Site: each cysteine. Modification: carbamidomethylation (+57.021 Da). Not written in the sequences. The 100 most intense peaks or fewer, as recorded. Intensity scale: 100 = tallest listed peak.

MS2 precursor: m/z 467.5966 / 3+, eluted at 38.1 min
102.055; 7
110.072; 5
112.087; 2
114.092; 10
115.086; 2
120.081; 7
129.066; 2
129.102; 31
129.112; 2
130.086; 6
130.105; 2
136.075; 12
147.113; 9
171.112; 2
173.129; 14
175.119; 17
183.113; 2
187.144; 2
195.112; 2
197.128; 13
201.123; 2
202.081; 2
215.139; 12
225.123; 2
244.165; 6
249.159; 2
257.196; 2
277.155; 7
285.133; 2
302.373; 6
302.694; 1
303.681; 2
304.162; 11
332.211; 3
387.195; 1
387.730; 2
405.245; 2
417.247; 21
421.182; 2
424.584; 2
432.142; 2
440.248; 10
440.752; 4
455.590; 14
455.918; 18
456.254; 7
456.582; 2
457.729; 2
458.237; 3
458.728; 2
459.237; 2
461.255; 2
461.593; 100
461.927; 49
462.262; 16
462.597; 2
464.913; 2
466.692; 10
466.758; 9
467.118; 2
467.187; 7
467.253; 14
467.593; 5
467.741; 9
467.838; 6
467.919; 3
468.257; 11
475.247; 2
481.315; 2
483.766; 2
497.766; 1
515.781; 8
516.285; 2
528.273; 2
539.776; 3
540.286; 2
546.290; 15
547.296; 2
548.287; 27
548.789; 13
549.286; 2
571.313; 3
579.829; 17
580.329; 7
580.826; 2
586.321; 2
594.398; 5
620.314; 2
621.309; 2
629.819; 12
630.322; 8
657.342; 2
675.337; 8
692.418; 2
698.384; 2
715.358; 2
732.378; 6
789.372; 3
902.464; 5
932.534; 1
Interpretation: EIKKLNEEIER - firm
Modifications: none
Chemical formula: C60H105N17O21
Monoisotopic mass: 1399.7671 Da
Mass error: +0.6 ppm
Cleavages seen: 10 of 10
Source protein: Serine/threonine-protein kinase MRCK beta (CDC42BPB, Q9Y5S2)
Location: 486-496
Organism: Homo sapiens
Measured neutral mass: 1399.768 Da
Ions assigned: 461.593 [precursor-H2O 3+], 461.927 [precursor-H2O 3+ isotope], 417.247 [y3], 175.119 [y1], 579.829 [y9 2+], 462.262 [precursor-H2O 3+ 2nd isotope], 546.290 [y4], 215.139 [a2], 304.162 [y2], 675.337 [y5], 515.781 [y8 2+], 580.329 [y9 2+ isotope], 102.055 [a1], 594.398 [b5-H2O], 902.464 [y7], 571.313 [y9-NH3 2+], 789.372 [y6], 516.285 [y8 2+ isotope], 112.087 [imm. R-NH3], 225.123 [b2-H2O], 424.584 [y10 3+], 462.597 [precursor-H2O 3+ 3rd isotope], 129.112 [imm. R], 547.296 [y4 isotope], 580.826 [y9 2+ 2nd isotope], 257.196 [int. KK], 481.315 [b4-H2O], 483.766 [b8-H2O 2+]

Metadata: organism=Homo sapiens. Experimental condition: material: cultured breast cancer cells. Digestion protease: trypsin. Fragmentation mode: HCD.